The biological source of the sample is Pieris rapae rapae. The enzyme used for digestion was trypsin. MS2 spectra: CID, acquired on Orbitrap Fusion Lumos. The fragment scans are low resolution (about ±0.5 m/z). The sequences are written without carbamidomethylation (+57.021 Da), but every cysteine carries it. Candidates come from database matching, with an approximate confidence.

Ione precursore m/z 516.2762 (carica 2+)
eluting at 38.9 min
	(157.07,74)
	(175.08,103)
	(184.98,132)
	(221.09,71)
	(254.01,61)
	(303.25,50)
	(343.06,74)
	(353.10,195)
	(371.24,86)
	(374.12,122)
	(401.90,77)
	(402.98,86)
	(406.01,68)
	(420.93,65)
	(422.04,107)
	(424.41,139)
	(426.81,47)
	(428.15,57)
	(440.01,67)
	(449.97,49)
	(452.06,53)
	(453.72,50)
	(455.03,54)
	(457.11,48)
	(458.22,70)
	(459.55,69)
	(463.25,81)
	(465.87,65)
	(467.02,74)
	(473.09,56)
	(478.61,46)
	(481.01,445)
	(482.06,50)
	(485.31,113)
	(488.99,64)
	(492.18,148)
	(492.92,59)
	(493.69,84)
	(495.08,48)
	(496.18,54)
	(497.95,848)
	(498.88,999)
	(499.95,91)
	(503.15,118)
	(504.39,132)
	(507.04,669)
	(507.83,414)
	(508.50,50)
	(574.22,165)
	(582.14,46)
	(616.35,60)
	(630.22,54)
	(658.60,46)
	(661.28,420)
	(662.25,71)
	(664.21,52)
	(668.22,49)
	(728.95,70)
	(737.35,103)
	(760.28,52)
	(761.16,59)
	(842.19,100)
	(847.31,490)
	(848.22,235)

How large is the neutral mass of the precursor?
1030.538 Da, calculated as (m/z − 1.00728) × 2.

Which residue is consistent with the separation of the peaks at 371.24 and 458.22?
The residue mass of serine (S) is 87.03, which matches the gap of 86.98.

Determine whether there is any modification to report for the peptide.
No, there is none to report.

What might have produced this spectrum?
AISVSAEAQR
Assignment confidence: secure
Competing matches: n/a

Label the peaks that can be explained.
* 175.08 = y1
* 184.98 = b2
* 254.01 = b3-H2O
* 343.06 = a4
* 353.10 = b4-H2O
* 371.24 = b4
* 374.12 = y3
* 424.41 = y8^2
* 458.22 = b5
* 481.01 = y9^2
* 503.15 = y4
* 507.04 = precursor-H2O^2
* 574.22 = y5
* 630.22 = a7
* 661.28 = y6
* 662.25 = y6 13C
* 760.28 = y7
* 847.31 = y8
* 848.22 = y8 13C

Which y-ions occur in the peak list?
y1, y3, y4, y5, y6, y7, y8 and y9.

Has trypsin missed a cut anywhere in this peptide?
Missed sites: 0.

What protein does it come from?
Multifunctional fusion protein (PIBRA_LOCUS11326, A0A9P0XEC5, Pieris brassicae), residues 107 to 116 (shared; other genes: 2).

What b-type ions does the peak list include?
b2, b4 and b5.